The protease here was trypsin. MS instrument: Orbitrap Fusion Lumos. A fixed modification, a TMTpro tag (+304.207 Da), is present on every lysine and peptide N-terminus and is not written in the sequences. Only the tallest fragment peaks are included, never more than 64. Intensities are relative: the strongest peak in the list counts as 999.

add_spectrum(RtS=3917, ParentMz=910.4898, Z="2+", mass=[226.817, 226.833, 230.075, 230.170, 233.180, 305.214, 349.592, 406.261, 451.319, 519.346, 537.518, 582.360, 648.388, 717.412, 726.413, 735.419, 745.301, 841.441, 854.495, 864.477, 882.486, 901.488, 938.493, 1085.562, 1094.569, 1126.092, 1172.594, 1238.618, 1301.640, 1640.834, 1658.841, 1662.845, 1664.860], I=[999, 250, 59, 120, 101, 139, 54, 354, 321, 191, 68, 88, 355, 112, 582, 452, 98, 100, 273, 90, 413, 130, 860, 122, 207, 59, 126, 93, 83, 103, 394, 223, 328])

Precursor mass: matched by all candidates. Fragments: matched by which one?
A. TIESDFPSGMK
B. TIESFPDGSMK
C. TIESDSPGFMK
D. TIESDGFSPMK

B fits best.

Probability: 0.99
Marked peaks:
y1+: 451.319
y2+: 582.360
y4+: 726.413
y5+: 841.441
y6+: 938.493
y7+: 1085.562
y8+: 1172.594
y9+: 1301.640
b1+: 406.261
b2+: 519.346
b3+: 648.388
b4+: 735.419
b5+: 882.486
b7+: 1094.569
b9+: 1238.618
b4-H2O+: 717.412
b5-H2O+: 864.477
a5+: 854.495
precursor-H2O++: 901.488
intact tag: 305.214